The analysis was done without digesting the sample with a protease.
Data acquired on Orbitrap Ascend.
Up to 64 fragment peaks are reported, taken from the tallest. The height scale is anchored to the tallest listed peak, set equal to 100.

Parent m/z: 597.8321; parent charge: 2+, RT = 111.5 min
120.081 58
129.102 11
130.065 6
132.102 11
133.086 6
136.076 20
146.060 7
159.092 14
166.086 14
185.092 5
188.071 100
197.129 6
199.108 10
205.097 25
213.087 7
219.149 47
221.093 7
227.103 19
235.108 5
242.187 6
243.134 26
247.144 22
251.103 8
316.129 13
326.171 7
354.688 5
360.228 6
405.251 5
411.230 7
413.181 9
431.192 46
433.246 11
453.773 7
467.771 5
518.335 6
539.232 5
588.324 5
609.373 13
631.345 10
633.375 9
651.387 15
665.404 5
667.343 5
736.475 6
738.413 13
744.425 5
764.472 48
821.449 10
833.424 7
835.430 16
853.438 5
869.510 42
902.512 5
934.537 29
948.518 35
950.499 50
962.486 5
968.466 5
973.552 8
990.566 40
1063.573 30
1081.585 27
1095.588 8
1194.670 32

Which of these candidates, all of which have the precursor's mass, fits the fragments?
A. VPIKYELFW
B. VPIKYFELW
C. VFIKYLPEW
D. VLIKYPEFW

Candidate C.

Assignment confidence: 0.99
Interpreted peaks: imm(F) 120.081, imm(Y) 136.076, imm(W) 159.092, internal-PE-CO 199.108, y1 205.097, a2 219.149, internal-PE 227.103, internal-IK 242.187, b2 247.144, y2-H2O 316.129, b3 360.228, internal-IKY 405.251, y3-H2O 413.181, y3 431.192, internal-IKYL 518.335, b5-H2O 633.375, b5 651.387, a6 736.475, b6 764.472, y6 835.430, y7 948.518, b8 990.566, y8 1095.588